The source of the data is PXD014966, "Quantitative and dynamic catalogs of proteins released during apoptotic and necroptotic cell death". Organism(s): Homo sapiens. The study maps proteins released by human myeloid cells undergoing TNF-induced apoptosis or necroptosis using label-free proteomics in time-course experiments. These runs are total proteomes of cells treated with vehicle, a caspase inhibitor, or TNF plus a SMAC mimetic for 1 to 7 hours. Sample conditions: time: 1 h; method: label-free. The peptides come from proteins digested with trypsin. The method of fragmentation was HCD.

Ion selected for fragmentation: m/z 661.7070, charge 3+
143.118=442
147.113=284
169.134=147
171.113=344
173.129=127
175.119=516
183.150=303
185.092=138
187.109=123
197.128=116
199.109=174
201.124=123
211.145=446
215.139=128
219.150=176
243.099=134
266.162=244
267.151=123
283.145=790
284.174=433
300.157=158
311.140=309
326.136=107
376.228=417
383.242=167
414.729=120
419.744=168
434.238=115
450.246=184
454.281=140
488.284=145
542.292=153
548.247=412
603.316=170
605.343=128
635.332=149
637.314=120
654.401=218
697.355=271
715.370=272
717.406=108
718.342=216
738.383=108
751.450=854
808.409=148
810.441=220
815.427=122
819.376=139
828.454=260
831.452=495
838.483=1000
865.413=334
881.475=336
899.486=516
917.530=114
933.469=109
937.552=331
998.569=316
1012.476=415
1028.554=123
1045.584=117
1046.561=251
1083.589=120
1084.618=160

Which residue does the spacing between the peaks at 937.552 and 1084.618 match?
Observed difference: 147.066. Matching residue: phenylalanine (F). Residue mass: 147.068.

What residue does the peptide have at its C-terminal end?
K = lysine.

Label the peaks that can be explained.
y1 = 147.113, a2 = 171.113, int(LS-28) = 173.129, int(PL-28) = 183.150, int(SP) = 185.092, int(VS) = 187.109, int(TL-18) = 197.128, b2 = 199.109, int(LS) = 201.124, int(PL) = 211.145, int(TL) = 215.139, y2-18 = 266.162, y2-17 = 267.151, y2 = 284.174, y7^2 = 376.228, y3 = 383.242, y8^2 = 419.744, y4 = 454.281, int(PSLAVH) = 605.343, y6 = 654.401, b8-18 = 697.355, b8 = 715.370, y7 = 751.450, b9-18 = 810.441, b9 = 828.454, y8 = 838.483, b10-18 = 881.475, b10 = 899.486, y9 = 937.552, b11-18 = 1028.554, b11 = 1046.561, y10 = 1084.618

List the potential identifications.
TPLSTGGTLAFVSPSLAVHK - 90%

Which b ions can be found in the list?
b2, b8, b9, b10 and b11.

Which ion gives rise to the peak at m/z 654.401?
m/z 654.401 = y6; the last 6 residues (SLAVHK), charge 1+.